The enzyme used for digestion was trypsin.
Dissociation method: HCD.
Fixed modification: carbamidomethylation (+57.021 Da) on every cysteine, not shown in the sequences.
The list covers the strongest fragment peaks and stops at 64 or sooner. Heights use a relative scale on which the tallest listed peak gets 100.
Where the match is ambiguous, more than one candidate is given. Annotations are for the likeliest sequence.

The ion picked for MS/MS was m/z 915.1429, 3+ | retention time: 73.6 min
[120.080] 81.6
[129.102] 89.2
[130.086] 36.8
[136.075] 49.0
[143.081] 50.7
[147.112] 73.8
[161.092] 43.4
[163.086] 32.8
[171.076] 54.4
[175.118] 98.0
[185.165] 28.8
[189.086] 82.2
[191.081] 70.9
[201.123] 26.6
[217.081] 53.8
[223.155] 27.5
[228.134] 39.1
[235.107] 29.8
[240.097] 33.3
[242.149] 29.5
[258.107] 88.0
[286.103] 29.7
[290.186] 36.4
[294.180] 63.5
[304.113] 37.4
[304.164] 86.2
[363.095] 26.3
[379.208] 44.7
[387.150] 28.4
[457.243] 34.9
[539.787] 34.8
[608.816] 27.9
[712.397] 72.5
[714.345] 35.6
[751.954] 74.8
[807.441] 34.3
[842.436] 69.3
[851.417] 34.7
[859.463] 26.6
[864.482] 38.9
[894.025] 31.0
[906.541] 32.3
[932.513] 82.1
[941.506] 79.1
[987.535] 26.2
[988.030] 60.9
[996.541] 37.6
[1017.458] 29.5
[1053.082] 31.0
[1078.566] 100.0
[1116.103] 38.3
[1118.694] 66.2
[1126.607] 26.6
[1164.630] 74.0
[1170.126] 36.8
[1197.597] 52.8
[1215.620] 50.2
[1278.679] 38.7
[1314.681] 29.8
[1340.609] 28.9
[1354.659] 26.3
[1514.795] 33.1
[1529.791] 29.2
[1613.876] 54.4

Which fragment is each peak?
m/z 120.080: immonium F
m/z 129.102: y1-18
m/z 130.086: y1-17
m/z 136.075: immonium Y
m/z 147.112: y1
m/z 161.092: a2
m/z 171.076: b2-18
m/z 189.086: b2
m/z 201.123: internal SL
m/z 217.081: internal SE
m/z 235.107: internal SF
m/z 242.149: internal IQ
m/z 258.107: b3-18
m/z 286.103: internal SES-18
m/z 294.180: y2
m/z 304.113: internal SES
m/z 379.208: internal IQH
m/z 387.150: b4-18
m/z 457.243: y3
m/z 539.787: y8^2
m/z 714.345: y5
m/z 807.441: y13^2
m/z 842.436: y6
m/z 932.513: y15^2
m/z 941.506: y7
m/z 987.535: y16-18^2
m/z 988.030: y16-17^2
m/z 996.541: y16^2
m/z 1017.458: b9
m/z 1053.082: y17^2
m/z 1078.566: y8
m/z 1126.607: y18^2
m/z 1170.126: y19^2
m/z 1215.620: y9
m/z 1314.681: y10
m/z 1514.795: y12
m/z 1613.876: y13

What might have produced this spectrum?
- STSESFIQHIVSLVHHVKEQYFK	0.99

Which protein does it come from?
Bcl-2-associated transcription factor 1 (BCLAF1, Q9NYF8), residues 600 to 622.

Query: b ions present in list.
b2 and b9.

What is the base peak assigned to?
What appears at m/z 1078.566 is y8, namely the last 8 residues (HVKEQYFK), charge 1+.